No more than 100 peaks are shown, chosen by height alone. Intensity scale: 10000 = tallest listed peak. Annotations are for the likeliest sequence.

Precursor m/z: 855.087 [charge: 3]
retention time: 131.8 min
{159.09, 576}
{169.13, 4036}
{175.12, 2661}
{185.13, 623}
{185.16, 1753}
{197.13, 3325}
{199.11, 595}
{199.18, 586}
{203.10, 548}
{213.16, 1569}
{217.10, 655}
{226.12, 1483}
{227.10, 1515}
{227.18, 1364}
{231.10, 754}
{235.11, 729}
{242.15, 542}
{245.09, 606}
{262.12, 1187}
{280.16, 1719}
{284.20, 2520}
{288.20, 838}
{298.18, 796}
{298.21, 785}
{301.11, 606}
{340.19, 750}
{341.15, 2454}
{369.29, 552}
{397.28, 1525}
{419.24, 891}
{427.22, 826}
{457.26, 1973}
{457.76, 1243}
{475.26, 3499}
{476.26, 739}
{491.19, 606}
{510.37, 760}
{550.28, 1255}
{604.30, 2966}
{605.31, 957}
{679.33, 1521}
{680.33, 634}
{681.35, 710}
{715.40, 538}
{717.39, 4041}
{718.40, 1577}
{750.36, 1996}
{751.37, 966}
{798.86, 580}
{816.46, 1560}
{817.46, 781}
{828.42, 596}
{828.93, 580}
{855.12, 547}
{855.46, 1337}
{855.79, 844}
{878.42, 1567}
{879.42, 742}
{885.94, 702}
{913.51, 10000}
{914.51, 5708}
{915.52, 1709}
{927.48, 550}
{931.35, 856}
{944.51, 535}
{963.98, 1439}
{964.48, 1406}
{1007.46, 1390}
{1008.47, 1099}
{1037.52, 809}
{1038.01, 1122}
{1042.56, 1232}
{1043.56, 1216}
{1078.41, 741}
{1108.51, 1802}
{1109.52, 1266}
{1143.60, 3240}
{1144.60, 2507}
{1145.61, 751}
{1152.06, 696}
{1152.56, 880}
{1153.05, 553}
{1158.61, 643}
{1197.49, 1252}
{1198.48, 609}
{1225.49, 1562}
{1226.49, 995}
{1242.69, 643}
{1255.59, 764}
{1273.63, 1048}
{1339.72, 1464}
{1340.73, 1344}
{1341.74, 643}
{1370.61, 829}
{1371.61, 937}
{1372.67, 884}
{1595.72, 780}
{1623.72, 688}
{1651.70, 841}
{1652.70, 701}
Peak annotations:
- 175.12: y1+
- 185.16: a2+
- 213.16: b2+
- 284.20: b3+
- 288.20: y2+
- 298.21: internal IAL
- 301.11: internal QGD
- 341.15: internal PQD
- 369.29: a4+
- 397.28: b4+
- 419.24: y3+
- 510.37: b5+
- 550.28: y4+
- 679.33: y5+
- 680.33: y5+ M+1
- 750.36: y6+
- 751.37: y6+ M+1
- 878.42: y7+
- 879.42: y7+ M+1
- 1007.46: y8+
- 1008.47: y8+ M+1
- 1108.51: y9+
- 1109.52: y9+ M+1
- 1255.59: y10+
- 1370.61: y11+
- 1371.61: y11+ M+1
- 1595.72: y13+
Peptide: VIALLQGDASPQDFTEQAEMMIR
Probability correct: 99%
Elemental formula: C110H179N29O37S2 | Bond coverage: 16 of 22 | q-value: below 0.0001 | Species: Ruegeria pomeroyi | Measured neutral mass: 2562.239 Da

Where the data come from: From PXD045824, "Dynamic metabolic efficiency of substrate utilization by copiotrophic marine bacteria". The study covers Alteromonas macleodii and Ruegeria pomeroyi DSS-3. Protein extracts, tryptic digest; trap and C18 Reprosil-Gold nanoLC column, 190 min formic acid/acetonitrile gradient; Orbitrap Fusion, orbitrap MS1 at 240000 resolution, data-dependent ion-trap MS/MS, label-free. The digestion used trypsin. Analysis was carried out on Orbitrap Fusion.